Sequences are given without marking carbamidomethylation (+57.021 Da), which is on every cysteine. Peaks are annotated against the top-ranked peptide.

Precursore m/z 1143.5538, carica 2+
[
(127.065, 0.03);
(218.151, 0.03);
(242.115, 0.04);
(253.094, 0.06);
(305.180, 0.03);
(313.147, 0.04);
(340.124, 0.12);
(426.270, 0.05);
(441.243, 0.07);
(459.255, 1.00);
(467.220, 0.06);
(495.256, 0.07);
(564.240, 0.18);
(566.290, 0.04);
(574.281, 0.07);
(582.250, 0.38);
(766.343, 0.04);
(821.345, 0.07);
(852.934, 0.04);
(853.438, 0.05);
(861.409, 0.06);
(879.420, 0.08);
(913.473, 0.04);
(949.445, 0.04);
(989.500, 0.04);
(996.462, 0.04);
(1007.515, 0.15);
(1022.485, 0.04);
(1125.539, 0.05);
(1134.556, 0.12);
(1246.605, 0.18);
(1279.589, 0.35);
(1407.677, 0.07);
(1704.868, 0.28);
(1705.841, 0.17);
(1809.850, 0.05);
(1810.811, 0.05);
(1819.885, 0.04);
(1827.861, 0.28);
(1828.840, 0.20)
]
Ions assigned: y2 = 218.151, internal PGS = 242.115, internal HD = 253.094, y3 = 305.180, internal SHD = 340.124, internal PSLK = 426.270, y5-H2O = 441.243, y5 = 459.255, b4 = 467.220, b5-H2O = 564.240, y6 = 574.281, b5 = 582.250, b7 = 766.343, y16 2+ = 852.934, y16 2+ isotope = 853.438, b8-H2O = 861.409, b8 = 879.420, b9-H2O = 989.500, y10 = 996.462, b9 = 1007.515, y19 2+ = 1022.485, p-H2O 2+ = 1134.556, y12 = 1279.589, y13 = 1407.677, y16 = 1704.868, b16-H2O = 1809.850, b16-NH3 = 1810.811, y17 = 1819.885, b16 = 1827.861
Best candidate: EISHDPSLKPWTASYDPGSAK
Chance of being right: 99%
Modified residues: none
Molecular formula: C102H152N26O34
Calculated monoisotopic mass: 2285.0964 Da
Intensity explained: 81%
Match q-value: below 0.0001
Protein match: Carbonic anhydrase 3 (CA3, Q3SZX4)
Residues: 37-57
Precursor neutral mass: 2285.093 Da
Order taken from the database: E1-I2, S3-H4, P6-S7, P10-W11, T12-Y15, P17-G18, A20-K21

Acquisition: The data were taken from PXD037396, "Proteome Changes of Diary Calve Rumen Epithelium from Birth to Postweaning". This sample is of Bos taurus origin. Recorded for this sample: strain: Holstein; material: rumen epithelium. Enzymatic digestion was performed using trypsin. Data were collected with HCD fragmentation on Q Exactive HF.